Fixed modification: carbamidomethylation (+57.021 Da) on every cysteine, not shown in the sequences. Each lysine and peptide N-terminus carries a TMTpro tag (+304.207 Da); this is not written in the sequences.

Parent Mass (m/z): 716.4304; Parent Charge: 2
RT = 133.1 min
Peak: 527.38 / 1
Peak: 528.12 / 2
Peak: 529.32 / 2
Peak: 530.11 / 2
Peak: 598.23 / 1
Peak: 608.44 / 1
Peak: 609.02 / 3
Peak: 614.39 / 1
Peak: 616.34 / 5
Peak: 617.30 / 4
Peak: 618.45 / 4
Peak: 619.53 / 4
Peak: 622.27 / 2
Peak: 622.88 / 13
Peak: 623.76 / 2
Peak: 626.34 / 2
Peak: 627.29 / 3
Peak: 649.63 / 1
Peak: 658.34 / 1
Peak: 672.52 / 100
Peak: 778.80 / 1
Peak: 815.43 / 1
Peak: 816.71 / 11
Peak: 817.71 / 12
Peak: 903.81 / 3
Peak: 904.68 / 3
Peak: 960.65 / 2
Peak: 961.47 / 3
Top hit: SLIVVSGPWVA
How sure: fair
Neutral mass: 1430.846 Da
Peak annotations: 616.34 = y_6 | 618.45 = b_3 | 816.71 = b_5 | 903.81 = b_6 | 960.65 = b_7

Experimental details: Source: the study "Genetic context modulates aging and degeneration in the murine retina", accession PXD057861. Species: Mus musculus. Protein digestion was performed with trypsin. For these measurements the instrument was Orbitrap Eclipse and fragmentation was done by CID. Expect fragment mass errors of up to 0.5 m/z.